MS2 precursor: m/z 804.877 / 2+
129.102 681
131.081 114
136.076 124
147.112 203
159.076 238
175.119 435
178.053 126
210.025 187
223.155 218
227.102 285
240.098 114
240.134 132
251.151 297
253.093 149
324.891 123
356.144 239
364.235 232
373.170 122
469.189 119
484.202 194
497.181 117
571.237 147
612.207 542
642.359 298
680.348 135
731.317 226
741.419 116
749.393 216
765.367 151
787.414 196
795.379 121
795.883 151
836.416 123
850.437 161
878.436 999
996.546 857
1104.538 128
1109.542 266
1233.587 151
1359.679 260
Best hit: LHLAENAEPEEQSAA [probable]
PTMs: none; Matched intensity: 35%; Bonds covered: 6 of 14; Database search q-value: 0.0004; Protein: Coiled-coil domain containing 28B (CCDC28B, H9ZDG2); Location: 186-200; Species: Macaca mulatta; Order taken from the database: L1-H2, A4-A7, P9-E10, Q12-A15
Peak assignments: a2 (223.155); b2 (251.151); int. EPE (356.144); b3 (364.235); int. PEEQ (484.202); int. PEEQS (571.237); y7 (731.317); b7 (749.393); prec-H2O^2 (795.883); a8 (850.437); b8 (878.436); b10 (1104.538); b11 (1233.587)

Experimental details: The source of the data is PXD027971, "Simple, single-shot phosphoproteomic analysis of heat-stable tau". Species listed for the study: Macaca mulatta and Rattus norvegicus. Proteins were proteolysed with trypsin. Instrument: Q Exactive.